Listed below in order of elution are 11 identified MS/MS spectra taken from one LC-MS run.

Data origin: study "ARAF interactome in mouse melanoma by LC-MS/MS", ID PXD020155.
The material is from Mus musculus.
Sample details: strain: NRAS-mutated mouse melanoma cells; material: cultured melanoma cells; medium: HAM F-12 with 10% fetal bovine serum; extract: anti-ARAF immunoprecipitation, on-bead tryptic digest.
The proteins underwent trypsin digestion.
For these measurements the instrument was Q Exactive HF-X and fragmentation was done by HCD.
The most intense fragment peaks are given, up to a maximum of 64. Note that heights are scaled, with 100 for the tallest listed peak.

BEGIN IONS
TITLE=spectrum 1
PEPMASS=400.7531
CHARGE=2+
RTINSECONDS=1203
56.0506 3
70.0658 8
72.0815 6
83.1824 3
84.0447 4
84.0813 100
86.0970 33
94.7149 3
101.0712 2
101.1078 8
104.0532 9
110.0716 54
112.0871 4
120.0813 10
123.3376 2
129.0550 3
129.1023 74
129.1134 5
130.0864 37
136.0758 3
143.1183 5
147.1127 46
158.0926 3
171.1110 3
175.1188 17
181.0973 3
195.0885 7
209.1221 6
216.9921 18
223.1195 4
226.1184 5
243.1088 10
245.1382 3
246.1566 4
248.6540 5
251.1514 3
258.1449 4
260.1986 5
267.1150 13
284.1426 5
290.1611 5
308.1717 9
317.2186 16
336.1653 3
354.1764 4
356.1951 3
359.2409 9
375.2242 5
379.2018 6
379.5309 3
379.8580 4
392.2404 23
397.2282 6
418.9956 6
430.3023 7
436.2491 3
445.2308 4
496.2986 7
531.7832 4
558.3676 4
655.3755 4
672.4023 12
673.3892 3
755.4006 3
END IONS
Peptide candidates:
* KNQIGLK, firm
Intensity explained: 56%
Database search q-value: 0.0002
Peak labels: 147.1127 = y1 +K; 260.1986 = y2 +L; 317.2186 = y3 +G; 430.3023 = y4 +I; 558.3676 = y5 +Q; 672.4023 = y6 +N; 129.1023 = y1-H2O; 130.0864 = y1-NH3; 655.3755 = y6-NH3; 226.1184 = b2-NH3; 354.1764 = b3-NH3; 101.1078 = a1; 392.2404 = p-NH3++; 356.1951 = int(NQI); 84.0447 = Imm-Q-NH3; 84.0813 = Imm-K-NH3; 86.0970 = Imm-L/I; 101.0712 = Imm-Q

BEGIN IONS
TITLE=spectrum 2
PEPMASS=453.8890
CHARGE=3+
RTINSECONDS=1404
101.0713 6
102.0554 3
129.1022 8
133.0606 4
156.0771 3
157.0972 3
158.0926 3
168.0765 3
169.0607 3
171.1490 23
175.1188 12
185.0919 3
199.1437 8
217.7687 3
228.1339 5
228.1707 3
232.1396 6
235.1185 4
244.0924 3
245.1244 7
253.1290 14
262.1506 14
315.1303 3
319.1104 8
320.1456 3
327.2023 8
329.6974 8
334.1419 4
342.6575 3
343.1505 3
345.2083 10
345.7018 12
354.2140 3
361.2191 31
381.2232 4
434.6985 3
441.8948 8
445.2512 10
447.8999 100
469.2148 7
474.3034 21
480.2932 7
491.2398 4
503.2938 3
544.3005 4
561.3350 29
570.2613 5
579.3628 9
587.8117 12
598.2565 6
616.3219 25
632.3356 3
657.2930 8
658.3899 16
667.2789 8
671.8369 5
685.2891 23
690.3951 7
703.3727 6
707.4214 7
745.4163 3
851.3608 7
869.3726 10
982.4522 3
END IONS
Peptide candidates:
* DQDQAVAEAERK, good
Intensity explained: 5%
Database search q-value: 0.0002
Peak labels: 503.2938 = y4; 632.3356 = y5 +E; 703.3727 = y6 +A; 244.0924 = b2 +DQ; 129.1022 = y1-H2O; 101.0713 = Imm-Q; 102.0554 = Imm-E
Further peaks fit a co-eluting peptide: QGSGRESPSLVSR [z=3] - 175.1188 = y1; 262.1506 = y2; 361.2191 = y3; 474.3034 = y4; 561.3350 = y5; 658.3899 = y6; 745.4163 = y7

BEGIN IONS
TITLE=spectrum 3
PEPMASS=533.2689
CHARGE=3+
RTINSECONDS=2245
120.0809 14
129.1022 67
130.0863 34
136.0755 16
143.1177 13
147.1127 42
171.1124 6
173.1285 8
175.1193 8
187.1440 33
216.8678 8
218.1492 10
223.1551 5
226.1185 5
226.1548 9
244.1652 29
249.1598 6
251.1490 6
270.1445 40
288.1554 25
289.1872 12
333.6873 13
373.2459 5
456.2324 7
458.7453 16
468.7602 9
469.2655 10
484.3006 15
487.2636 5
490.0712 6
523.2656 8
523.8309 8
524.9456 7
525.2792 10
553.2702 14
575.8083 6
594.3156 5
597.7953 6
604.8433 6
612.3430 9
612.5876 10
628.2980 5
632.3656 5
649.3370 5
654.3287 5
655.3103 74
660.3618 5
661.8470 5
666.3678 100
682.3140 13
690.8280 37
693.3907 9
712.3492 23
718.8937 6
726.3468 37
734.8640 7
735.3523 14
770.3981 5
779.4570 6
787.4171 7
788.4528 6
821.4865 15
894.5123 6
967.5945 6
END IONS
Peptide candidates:
* [-17.0265]-QGRLDELRDQDAAK, good
Intensity explained: 39%
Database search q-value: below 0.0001
Peak labels: 147.1127 = y1 +K; 218.1492 = y2 +A; 289.1872 = y3 +A; 458.7453 = y8++; 523.2656 = y9++ +E; 553.2702 = b5; 682.3140 = b6 +E; 597.7953 = b10++; 655.3103 = b11++ +D; 690.8280 = b12++ +A; 726.3468 = b13++ +A; 129.1022 = y1-H2O; 130.0863 = y1-NH3; 525.2792 = a5

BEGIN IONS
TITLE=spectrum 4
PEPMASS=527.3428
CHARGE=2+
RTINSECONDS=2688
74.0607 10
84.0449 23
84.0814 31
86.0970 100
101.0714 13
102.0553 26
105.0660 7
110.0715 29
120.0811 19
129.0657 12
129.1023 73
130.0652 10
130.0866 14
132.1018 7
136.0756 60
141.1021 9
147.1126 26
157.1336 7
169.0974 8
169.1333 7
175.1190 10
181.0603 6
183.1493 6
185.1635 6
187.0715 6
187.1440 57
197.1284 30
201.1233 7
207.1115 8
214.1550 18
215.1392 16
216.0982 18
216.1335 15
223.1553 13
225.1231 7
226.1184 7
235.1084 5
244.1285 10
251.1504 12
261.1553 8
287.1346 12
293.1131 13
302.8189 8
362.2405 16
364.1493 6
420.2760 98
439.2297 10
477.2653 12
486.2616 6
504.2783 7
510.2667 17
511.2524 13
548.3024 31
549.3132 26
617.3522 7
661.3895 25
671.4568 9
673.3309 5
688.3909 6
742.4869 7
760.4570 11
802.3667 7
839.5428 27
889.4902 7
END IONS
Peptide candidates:
* TLPAALRALK, good
Intensity explained: 44%
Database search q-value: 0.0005
Peak labels: 147.1126 = y1 +K; 671.4568 = y6; 742.4869 = y7 +A; 839.5428 = y8 +P; 420.2760 = y8++; 215.1392 = b2 +TL; 129.1023 = y1-H2O; 130.0866 = y1-NH3; 197.1284 = b2-H2O; 74.0607 = a1; 187.1440 = a2; 84.0814 = Imm-K-NH3; 86.0970 = Imm-L/I
Further peaks fit a co-eluting peptide: QISQAYEVLADSKK [z=3] - 362.2405 = y3; 477.2653 = y4; 548.3024 = y5; 661.3895 = y6; 760.4570 = y7

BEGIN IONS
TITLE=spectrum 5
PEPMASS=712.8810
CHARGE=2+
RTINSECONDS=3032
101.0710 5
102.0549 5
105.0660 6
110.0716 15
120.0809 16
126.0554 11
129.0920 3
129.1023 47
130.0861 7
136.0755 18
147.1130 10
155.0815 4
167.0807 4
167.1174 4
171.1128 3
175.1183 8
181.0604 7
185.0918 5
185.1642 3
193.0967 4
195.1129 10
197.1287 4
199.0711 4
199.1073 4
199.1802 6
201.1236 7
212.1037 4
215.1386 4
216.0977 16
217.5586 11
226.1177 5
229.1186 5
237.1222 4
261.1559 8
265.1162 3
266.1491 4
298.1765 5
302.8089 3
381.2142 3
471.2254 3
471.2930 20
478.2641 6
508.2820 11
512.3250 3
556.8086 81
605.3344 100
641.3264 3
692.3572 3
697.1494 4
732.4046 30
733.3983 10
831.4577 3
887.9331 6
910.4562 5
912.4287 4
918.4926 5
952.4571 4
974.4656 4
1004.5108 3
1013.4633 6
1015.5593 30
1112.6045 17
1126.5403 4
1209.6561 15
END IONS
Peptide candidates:
* SQPPPSVPSPYIR, firm
Intensity explained: 57%
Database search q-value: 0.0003
Peak labels: 175.1183 = y1 +R; 732.4046 = y6; 831.4577 = y7 +V; 918.4926 = y8 +S; 1015.5593 = y9 +P; 508.2820 = y9++; 1112.6045 = y10 +P; 556.8086 = y10++; 1209.6561 = y11 +P; 605.3344 = y11++; 216.0977 = b2 +SQ; 199.0711 = b2-NH3; 167.0807 = int(PS-H2O); 167.1174 = int(PP-CO); 185.0918 = int(PS); 195.1129 = int(PP); 197.1287 = int(VP); 226.1177 = int(QP); 381.2142 = int(PPSV); 478.2641 = int(PPPSV); 101.0710 = Imm-Q; 136.0755 = Imm-Y

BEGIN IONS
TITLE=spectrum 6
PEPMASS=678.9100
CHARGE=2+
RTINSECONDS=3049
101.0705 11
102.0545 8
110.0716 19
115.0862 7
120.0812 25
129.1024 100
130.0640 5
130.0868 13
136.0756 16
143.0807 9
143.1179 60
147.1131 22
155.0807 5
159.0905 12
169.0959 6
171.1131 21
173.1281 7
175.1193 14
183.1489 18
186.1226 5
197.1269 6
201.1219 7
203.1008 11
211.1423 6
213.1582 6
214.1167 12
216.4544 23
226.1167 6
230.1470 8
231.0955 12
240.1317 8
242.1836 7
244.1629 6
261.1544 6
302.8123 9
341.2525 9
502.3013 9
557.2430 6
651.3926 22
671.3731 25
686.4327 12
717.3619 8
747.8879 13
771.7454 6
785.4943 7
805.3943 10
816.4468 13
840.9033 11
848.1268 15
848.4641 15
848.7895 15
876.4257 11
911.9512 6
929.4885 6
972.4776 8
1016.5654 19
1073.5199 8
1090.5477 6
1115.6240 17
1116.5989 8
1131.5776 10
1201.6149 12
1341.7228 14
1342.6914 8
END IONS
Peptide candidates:
* KLVSIVAEQLEK, good
Intensity explained: 26%
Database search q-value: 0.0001
Peak labels: 147.1131 = y1 +K; 816.4468 = y7; 1016.5654 = y9 +SI; 1115.6240 = y10 +V; 242.1836 = b2 +KL; 341.2525 = b3 +V; 129.1024 = y1-H2O; 130.0868 = y1-NH3; 101.0705 = Imm-Q; 102.0545 = Imm-E

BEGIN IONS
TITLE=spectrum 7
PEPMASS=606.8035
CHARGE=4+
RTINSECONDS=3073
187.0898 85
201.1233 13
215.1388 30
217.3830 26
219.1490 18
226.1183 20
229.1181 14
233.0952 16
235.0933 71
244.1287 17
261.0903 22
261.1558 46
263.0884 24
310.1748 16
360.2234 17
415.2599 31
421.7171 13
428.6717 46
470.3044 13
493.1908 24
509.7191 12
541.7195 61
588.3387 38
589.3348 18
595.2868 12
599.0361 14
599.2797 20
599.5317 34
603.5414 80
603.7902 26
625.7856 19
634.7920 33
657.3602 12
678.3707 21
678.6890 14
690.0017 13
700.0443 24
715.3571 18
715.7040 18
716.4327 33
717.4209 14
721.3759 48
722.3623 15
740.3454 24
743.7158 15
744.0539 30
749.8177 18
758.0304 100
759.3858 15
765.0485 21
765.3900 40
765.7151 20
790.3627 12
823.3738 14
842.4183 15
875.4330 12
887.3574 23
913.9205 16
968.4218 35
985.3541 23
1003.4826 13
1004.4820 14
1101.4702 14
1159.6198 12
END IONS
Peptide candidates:
* MMEIM[+15.9949]TREVQTNDLKEVVNK, good
Intensity explained: 25%
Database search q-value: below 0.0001
Peak labels: 261.1558 = y2 +NK; 360.2234 = y3 +V; 588.3387 = y5 +EV; 716.4327 = y6 +K; 415.2599 = y7++ +L; 1159.6198 = y10 +TND; 678.3707 = y17+++; 721.3759 = y18+++ +E; 765.0485 = y19+++ +M; 263.0884 = b2 +MM; 244.1287 = y2-NH3; 235.0933 = a2; 765.3900 = y19+++ isotope

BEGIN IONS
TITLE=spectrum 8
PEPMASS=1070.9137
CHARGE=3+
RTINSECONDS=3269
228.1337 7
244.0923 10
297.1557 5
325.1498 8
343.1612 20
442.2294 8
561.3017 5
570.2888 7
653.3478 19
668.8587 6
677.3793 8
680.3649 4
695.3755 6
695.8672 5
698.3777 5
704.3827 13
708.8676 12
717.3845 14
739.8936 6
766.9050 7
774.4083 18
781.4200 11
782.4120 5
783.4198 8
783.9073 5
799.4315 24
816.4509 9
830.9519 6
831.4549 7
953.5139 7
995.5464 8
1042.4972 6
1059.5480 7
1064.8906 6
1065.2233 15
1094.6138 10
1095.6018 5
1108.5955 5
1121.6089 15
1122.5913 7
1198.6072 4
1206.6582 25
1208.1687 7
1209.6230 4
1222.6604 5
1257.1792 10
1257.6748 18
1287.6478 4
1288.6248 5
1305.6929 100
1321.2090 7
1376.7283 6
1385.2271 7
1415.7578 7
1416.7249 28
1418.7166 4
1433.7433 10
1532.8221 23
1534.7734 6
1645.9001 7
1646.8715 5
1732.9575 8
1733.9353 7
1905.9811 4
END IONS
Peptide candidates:
* ENVVQKTPVVQNAASIVQPSPAHVGQQGLSK, firm
Intensity explained: 86%
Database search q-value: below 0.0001
Peak labels: 717.3845 = y7; 816.4509 = y8 +V; 953.5139 = y9 +H; 1121.6089 = y11 +PA; 561.3017 = y11++; 1305.6929 = y13 +PS; 653.3478 = y13++; 1433.7433 = y14 +Q; 1532.8221 = y15 +V; 766.9050 = y15++; 1645.9001 = y16 +I; 1732.9575 = y17 +S; 1108.5955 = y22++; 1206.6582 = y24++ +PV; 1257.1792 = y25++ +T; 1321.2090 = y26++ +K; 1385.2271 = y27++ +Q; 244.0923 = b2 +EN; 343.1612 = b3 +V; 442.2294 = b4 +V; 570.2888 = b5 +Q; 698.3777 = b6 +K; 799.4315 = b7 +T; 995.5464 = b9 +PV; 1094.6138 = b10 +V; 1222.6604 = b11 +Q; 668.8587 = b12++ +N; 704.3827 = b13++ +A; 739.8936 = b14++ +A; 783.4198 = b15++ +S; 1415.7578 = y14-H2O; 1416.7249 = y14-NH3; 708.8676 = y14-NH3++; 1376.7283 = y27-NH3++; 325.1498 = b3-H2O; 680.3649 = b6-H2O; 781.4200 = b7-H2O; 782.4120 = b7-NH3; 695.3755 = b13-H2O++; 695.8672 = b13-NH3++; 774.4083 = b15-H2O++; 830.9519 = b16-H2O++; 831.4549 = b16-NH3++; 1064.8906 = p-H2O+++; 1065.2233 = p-NH3+++; 228.1337 = int(VQ); 1257.6748 = y25++ isotope

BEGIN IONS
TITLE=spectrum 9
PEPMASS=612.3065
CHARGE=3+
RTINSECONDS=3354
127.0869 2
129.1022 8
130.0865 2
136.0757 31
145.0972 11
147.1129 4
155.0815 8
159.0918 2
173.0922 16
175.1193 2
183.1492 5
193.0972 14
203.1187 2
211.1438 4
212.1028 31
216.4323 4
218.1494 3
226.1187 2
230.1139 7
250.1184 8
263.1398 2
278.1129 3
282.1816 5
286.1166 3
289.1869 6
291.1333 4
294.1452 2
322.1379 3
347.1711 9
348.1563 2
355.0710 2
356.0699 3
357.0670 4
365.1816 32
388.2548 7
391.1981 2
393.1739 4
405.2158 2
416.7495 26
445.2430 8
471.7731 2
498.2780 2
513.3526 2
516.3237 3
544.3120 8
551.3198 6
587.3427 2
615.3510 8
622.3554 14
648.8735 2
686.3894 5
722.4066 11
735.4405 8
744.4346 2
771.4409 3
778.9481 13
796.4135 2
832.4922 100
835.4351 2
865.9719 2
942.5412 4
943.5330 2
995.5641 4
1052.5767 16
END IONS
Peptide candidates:
* DKWSNFDPTGLERAAK, good
Intensity explained: 10%
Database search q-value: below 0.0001
Peak labels: 147.1129 = y1 +K; 218.1494 = y2 +A; 289.1869 = y3 +A; 145.0972 = y3++; 744.4346 = y7; 942.5412 = y9 +PT; 471.7731 = y9++; 129.1022 = y1-H2O; 130.0865 = y1-NH3; 226.1187 = b2-H2O; 250.1184 = b4-H2O++; 159.0918 = Imm-W

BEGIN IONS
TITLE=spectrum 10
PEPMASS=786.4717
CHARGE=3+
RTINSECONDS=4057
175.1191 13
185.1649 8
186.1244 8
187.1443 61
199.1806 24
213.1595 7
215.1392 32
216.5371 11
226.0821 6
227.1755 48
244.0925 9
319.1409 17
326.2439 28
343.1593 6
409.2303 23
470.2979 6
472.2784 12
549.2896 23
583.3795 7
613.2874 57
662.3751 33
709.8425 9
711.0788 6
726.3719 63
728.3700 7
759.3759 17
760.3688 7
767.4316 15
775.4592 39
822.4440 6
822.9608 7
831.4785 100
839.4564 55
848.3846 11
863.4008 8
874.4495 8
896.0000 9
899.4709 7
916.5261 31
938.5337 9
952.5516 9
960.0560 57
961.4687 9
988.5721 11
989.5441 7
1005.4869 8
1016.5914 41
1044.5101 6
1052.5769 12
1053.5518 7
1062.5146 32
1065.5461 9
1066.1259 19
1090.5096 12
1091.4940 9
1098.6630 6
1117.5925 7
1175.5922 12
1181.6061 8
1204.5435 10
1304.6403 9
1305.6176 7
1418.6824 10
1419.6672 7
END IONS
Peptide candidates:
* LLVISGIPTHLDEAVVRGAIRK, good
Intensity explained: 32%
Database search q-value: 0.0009
Peak labels: 1098.6630 = y10; 831.4785 = y15++; 916.5261 = y17++ +GI; 960.0560 = y18++ +S; 1016.5914 = y19++ +I; 1066.1259 = y20++ +V; 711.0788 = y20+++; 227.1755 = b2 +LL; 326.2439 = b3 +V; 583.3795 = b6 +ISG; 822.9608 = y15-NH3++; 199.1806 = a2
Further peaks fit a co-eluting peptide: TIIDKSSEMGIENVILGM[+15.9949]PHR [z=3] - 175.1191 = y1; 215.1392 = b2; 409.2303 = y3; 613.2874 = y5; 726.3719 = y6; 839.4564 = y7; 874.4495 = b8; 1005.4869 = b9; 1062.5146 = b10; 1175.5922 = b11; 1181.6061 = y10; 1304.6403 = b12; 1418.6824 = b13

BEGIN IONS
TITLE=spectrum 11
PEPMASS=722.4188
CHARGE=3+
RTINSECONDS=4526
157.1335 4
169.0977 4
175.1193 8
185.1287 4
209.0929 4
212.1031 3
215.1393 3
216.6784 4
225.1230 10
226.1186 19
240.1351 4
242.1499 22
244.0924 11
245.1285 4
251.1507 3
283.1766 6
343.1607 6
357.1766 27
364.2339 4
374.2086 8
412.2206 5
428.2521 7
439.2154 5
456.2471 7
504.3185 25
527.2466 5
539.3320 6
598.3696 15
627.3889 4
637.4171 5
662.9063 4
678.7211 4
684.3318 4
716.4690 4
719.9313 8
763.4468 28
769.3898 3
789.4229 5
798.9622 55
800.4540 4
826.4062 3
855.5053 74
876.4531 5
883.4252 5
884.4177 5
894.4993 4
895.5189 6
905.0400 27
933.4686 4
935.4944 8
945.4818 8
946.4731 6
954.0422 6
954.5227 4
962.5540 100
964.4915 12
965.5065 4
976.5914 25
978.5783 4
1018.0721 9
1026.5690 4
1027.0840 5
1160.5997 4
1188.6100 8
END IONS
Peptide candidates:
* LQDVLASNAGLTQSIPILRR, firm
Intensity explained: 62%
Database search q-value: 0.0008
Peak labels: 175.1193 = y1 +R; 627.3889 = y11++; 662.9063 = y12++ +A; 719.9313 = y13++ +N; 763.4468 = y14++ +S; 798.9622 = y15++ +A; 855.5053 = y16++ +L; 905.0400 = y17++ +V; 962.5540 = y18++ +D; 242.1499 = b2 +LQ; 357.1766 = b3 +D; 456.2471 = b4 +V; 637.4171 = y5-NH3; 954.0422 = y18-NH3++; 1018.0721 = y19-NH3++; 225.1230 = b2-NH3; 439.2154 = b4-NH3; 428.2521 = a4; 157.1335 = int(LA-CO); 185.1287 = int(LA); 215.1393 = int(LT); 244.0924 = int(QD); 343.1607 = int(QDV)